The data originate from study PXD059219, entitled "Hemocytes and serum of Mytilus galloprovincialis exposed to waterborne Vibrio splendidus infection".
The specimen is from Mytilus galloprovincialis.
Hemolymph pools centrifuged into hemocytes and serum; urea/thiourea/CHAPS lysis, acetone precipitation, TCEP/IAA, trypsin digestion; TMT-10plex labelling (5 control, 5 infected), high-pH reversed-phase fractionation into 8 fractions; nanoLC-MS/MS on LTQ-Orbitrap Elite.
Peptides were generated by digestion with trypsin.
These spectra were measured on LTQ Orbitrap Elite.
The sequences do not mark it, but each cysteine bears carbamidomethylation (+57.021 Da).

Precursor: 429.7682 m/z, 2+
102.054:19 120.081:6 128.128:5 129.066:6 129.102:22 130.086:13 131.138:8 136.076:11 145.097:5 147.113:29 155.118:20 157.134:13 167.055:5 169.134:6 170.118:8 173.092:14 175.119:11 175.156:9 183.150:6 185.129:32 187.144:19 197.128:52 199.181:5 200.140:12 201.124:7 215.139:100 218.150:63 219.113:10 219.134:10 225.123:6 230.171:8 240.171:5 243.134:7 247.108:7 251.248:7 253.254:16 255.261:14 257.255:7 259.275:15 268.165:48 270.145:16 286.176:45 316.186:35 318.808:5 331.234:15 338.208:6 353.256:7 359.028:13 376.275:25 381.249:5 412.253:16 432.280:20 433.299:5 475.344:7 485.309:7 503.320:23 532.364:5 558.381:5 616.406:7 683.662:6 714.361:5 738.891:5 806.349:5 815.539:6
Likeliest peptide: ELLATIAK [99%]
Monoisotopic mass: 857.5222 Da | Matched intensity: 47% | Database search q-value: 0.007 | From protein: ATP synthase subunit alpha (MGAL_10B056553, A0A8B6CRC1) | Residues: 519-526 | Organism: Mytilus galloprovincialis | Order taken from the database: E1-L2
Peak annotations:
102.054 19 a1
120.081 6 none
128.128 5 none
129.066 6 none
129.102 22 y1-18
130.086 13 y1-17
131.138 8 none
136.076 11 none
145.097 5 none
147.113 29 y1
155.118 20 none
157.134 13 none
167.055 5 none
169.134 6 none
170.118 8 none
173.092 14 none
175.119 11 none
175.156 9 none
183.150 6 none
185.129 32 none
187.144 19 none
197.128 52 none
199.181 5 none
200.140 12 y2-18
201.124 7 y2-17
215.139 100 a2
218.150 63 y2
219.113 10 none
219.134 10 none
225.123 6 b2-18
230.171 8 none
240.171 5 none
243.134 7 b2
247.108 7 none
251.248 7 none
253.254 16 none
255.261 14 none
257.255 7 none
259.275 15 none
268.165 48 int LAT-18
270.145 16 none
286.176 45 int LAT
316.186 35 none
318.808 5 none
331.234 15 y3
338.208 6 b3-18
353.256 7 none
359.028 13 none
376.275 25 none
381.249 5 none
412.253 16 none
432.280 20 y4
433.299 5 none
475.344 7 none
485.309 7 y5-18
503.320 23 y5
532.364 5 none
558.381 5 none
616.406 7 y6
683.662 6 none
714.361 5 none
738.891 5 none
806.349 5 none
815.539 6 none